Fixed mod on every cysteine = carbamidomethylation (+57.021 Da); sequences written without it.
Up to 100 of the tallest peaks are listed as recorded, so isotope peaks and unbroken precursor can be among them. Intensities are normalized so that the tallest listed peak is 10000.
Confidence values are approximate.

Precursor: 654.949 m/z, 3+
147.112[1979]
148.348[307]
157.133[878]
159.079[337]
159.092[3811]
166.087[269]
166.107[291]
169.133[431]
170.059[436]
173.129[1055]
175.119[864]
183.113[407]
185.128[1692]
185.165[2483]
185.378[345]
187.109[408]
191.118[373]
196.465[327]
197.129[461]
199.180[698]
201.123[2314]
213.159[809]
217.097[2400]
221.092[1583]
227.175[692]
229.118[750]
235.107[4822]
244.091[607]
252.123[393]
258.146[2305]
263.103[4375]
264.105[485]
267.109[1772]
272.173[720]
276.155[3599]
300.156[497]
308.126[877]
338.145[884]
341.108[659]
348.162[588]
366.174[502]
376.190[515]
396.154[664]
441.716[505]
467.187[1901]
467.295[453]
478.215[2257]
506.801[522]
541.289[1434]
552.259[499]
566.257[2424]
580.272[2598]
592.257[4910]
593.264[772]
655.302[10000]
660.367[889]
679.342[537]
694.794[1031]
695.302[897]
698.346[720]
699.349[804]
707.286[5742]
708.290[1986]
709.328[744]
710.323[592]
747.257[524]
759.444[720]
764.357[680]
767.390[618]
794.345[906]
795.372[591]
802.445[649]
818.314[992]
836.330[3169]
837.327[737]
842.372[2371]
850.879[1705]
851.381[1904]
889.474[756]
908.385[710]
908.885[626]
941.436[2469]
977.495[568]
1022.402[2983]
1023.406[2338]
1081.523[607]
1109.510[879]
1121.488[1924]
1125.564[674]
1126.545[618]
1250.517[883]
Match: FDIAEHEVWEN[Deamidated]NSDEK (confidence 0.90) / FDIAEHEVWENN[Deamidated]SDEK (confidence 0.05)
Modifications: deamidation on N11
Molecular formula: C85H119N21O33
Calculated mass: 1961.8279 Da
Protein: Uncharacterized protein (Bd2423, Q6MKH0)
Measured neutral mass: 1961.825 Da
Fragment matches (first sequence): 147.112 y1, 157.133 internal IA-CO, 159.092 imm W, 185.128 internal IA, 201.123 internal DI-CO, 229.118 internal DI, 235.107 a2, 258.146 y2-H2O, 263.103 b2, 264.105 b2+i, 267.109 internal EH, 276.155 y2, 300.156 internal DIA, 338.145 internal AEH, 348.162 b6-H2O²⁺, 366.174 internal HEV, 376.190 b3, 396.154 internal EHE, 467.187 internal AEHE, 478.215 y4, 552.259 internal HEVW, 592.257 y5, 593.264 y5+i, 707.286 y6, 708.290 y6+i, 794.345 y13²⁺, 818.314 y7-H2O, 836.330 y7, 837.327 y7+i, 842.372 b7, 850.879 y14²⁺, 851.381 y14²⁺+i, 908.385 y15²⁺, 908.885 y15²⁺+i, 941.436 b8, 1022.402 y8, 1023.406 y8+i, 1109.510 b9-H2O, 1121.488 y9, 1250.517 y10

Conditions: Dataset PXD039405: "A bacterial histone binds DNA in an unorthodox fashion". Sample details: organism: Bdellovibrio bacteriovorus; material: cells; extract: whole cell extract; method: Q Exactive, HCD, 120 min gradient. The peptides come from proteins digested with trypsin. Which fragmentation method? HCD.